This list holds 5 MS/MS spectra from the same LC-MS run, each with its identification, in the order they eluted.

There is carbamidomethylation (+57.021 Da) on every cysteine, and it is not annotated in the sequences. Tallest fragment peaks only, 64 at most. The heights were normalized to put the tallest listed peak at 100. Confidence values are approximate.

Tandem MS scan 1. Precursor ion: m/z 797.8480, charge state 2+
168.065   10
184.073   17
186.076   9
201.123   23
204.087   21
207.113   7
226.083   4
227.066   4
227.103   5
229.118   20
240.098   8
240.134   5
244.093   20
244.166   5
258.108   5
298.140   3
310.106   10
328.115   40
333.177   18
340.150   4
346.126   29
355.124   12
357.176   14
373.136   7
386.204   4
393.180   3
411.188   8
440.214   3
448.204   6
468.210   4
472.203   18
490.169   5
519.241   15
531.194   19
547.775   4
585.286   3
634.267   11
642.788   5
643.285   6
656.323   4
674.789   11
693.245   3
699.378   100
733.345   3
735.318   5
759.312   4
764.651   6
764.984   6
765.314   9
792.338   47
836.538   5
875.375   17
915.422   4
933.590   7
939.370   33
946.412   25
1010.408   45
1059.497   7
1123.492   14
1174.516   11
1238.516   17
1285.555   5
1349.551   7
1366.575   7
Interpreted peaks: 201.123 -> a2 | 229.118 -> b2 | 244.093 -> int ADG | 333.177 -> y3 | 340.150 -> b3-17 | 355.124 -> int EQD-18 | 357.176 -> b3 | 373.136 -> int EQD | 448.204 -> y4 | 472.203 -> b4 | 519.241 -> y5 | 585.286 -> b5 | 634.267 -> y6 | 656.323 -> b6 | 674.789 -> y13-18^2 | 735.318 -> y7 | 792.338 -> y8 | 875.375 -> y9-64 | 939.370 -> y9 | 946.412 -> y10-64 | 1010.408 -> y10 | 1059.497 -> y11-64 | 1123.492 -> y11 | 1174.516 -> y12-64 | 1238.516 -> y12 | 1349.551 -> y13-17 | 1366.575 -> y13
Top hit: VEQDLAM(+15.99)GTDADGEK
Confidence: 99%
Alternatives: none found
Modified residues: oxidation on M7
Molecular formula: C63H103N17O29S
Explained intensity: 52%
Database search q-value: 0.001

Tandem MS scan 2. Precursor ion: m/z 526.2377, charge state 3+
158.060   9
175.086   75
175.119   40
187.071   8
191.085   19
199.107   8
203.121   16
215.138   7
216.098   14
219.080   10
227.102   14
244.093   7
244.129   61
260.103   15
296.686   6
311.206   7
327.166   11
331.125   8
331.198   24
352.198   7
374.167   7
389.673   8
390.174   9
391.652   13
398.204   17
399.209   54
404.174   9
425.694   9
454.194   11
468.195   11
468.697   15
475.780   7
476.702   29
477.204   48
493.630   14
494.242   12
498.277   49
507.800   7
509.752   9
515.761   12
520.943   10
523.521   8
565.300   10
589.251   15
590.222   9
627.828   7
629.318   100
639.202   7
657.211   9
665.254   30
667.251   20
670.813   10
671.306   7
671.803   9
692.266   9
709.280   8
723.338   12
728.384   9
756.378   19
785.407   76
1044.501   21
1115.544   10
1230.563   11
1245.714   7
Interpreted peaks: 175.119 -> y1 | 191.085 -> a2 | 219.080 -> b2 | 244.093 -> int DAG | 331.125 -> int SQD | 399.209 -> y3 | 494.242 -> y8^2 | 498.277 -> y4 | 590.222 -> b6 | 629.318 -> y5 | 670.813 -> y12-18^2 | 671.306 -> y12-17^2 | 671.803 -> y12-17^2 isotope | 723.338 -> y13^2 | 728.384 -> y6 | 785.407 -> y7 | 1044.501 -> y9 | 1115.544 -> y10 | 1230.563 -> y11
Top hit: MSQDAGW(+15.99)GVMVSHR
Confidence: 95%
Alternatives: none found
Modified residues: oxidation on W7
Molecular formula: C65H101N21O21S2
Explained intensity: 41%

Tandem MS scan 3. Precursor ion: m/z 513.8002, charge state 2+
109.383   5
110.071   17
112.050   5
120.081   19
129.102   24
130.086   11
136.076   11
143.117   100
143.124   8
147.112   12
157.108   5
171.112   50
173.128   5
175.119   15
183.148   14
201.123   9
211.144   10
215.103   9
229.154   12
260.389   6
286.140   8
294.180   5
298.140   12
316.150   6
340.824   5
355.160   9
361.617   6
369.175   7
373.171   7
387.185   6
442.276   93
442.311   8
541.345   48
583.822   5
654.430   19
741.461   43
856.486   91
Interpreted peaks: 143.117 -> a2 | 157.108 -> y1-18 | 171.112 -> b2 | 173.128 -> int SL-28 | 175.119 -> y1 | 183.148 -> int PI-28 | 201.123 -> int SL | 211.144 -> int PI | 215.103 -> int VD | 286.140 -> b3 | 298.140 -> int DSL-18 | 316.150 -> int DSL | 355.160 -> b4-18 | 373.171 -> b4 | 442.276 -> y4 | 541.345 -> y5 | 654.430 -> y6 | 741.461 -> y7 | 856.486 -> y8
Top hit: AVDSLVPIGR
Confidence: 95%
Alternatives: none found
Modified residues: none
Molecular formula: C45H79N13O14
Explained intensity: 76%
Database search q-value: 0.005

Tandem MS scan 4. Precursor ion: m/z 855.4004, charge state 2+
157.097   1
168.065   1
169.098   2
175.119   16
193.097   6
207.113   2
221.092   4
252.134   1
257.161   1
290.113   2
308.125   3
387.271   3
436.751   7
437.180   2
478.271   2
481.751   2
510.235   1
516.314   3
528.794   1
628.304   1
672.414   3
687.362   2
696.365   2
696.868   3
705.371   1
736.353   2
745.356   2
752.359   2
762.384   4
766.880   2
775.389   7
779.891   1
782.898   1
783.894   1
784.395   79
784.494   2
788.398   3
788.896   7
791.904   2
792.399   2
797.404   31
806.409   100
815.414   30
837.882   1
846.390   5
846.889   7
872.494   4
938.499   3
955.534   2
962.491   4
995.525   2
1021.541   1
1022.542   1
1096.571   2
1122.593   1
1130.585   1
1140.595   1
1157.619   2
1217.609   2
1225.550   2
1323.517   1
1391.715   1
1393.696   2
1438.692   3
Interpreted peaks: 175.119 -> y1 | 193.097 -> a2 | 221.092 -> b2 | 257.161 -> y2-17 | 290.113 -> b3-18 | 308.125 -> b3 | 387.271 -> y3 | 436.751 -> y7^2 | 437.180 -> b4-18 | 478.271 -> y8-98^2 | 516.314 -> y4 | 528.794 -> y9-98^2 | 628.304 -> y10^2 | 672.414 -> y5 | 696.365 -> y12-98^2 | 736.353 -> y12-18^2 | 745.356 -> y12^2 | 806.409 -> prec-98^2 | 846.390 -> prec-18^2 | 846.889 -> prec-17^2 | 872.494 -> y7 | 955.534 -> y8-98 | 1157.619 -> y10-98 | 1225.550 -> b11-98 | 1323.517 -> b11 | 1391.715 -> y12-98
Top hit: GYSFTTT(+79.97)AEREIVR
Confidence: 95%
Alternatives: none found
Modified residues: phosphorylation on T7
Molecular formula: C71H113N20O27P
Explained intensity: 46%

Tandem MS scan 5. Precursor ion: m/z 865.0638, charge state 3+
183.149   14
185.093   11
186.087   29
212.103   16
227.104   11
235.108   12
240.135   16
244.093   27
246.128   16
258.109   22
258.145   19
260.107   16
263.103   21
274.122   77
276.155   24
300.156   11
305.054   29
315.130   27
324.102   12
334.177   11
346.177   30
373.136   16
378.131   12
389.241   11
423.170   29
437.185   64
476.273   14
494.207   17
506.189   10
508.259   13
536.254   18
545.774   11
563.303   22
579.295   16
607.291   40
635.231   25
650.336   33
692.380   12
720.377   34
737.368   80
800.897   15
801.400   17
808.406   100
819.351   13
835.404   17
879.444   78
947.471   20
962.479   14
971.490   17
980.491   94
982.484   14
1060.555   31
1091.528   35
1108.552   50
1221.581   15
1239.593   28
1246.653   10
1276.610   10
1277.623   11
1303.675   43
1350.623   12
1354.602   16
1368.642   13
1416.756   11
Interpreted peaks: 235.108 -> int DF-28 | 244.093 -> int DQ | 246.128 -> a2 | 258.109 -> int QE | 258.145 -> y2-18 | 260.107 -> int MQ | 263.103 -> int DF | 274.122 -> b2 | 276.155 -> y2 | 300.156 -> int ALD | 324.102 -> int CY | 334.177 -> int YVA | 373.136 -> int DQE | 378.131 -> int DFD | 389.241 -> y3 | 423.170 -> int CYV | 437.185 -> b3 | 476.273 -> y4 | 494.207 -> int CYVA | 506.189 -> int DFDQ | 508.259 -> a4 | 536.254 -> b4 | 545.774 -> y11-18^2 | 563.303 -> y5 | 579.295 -> a5 | 607.291 -> b5 | 650.336 -> y6 | 692.380 -> a6 | 720.377 -> b6 | 737.368 -> y7 | 808.406 -> y8 | 835.404 -> b7 | 879.444 -> y9 | 962.479 -> y10-18 | 980.491 -> y10 | 1091.528 -> y11-17 | 1108.552 -> y11 | 1221.581 -> y12-18 | 1239.593 -> y12 | 1350.623 -> y13-18 | 1354.602 -> b11 | 1368.642 -> y13
Top hit: LCYVALDFDQEMQTAASSSSLEK
Confidence: 99%
Alternatives: none found
Modified residues: only the fixed ones
Molecular formula: C110H173N27O41S2
Explained intensity: 74%
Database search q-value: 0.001

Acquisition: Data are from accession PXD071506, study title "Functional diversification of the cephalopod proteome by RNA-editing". The study's record names Homo sapiens and Doryteuthis pealeii. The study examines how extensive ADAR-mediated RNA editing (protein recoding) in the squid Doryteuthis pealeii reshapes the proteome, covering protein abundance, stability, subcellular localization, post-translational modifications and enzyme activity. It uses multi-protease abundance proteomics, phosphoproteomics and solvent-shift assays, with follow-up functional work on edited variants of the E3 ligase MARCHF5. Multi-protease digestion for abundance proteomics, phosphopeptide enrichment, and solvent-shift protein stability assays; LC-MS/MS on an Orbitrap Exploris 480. For digestion, trypsin was used. Acquired on Orbitrap Exploris 480 with HCD.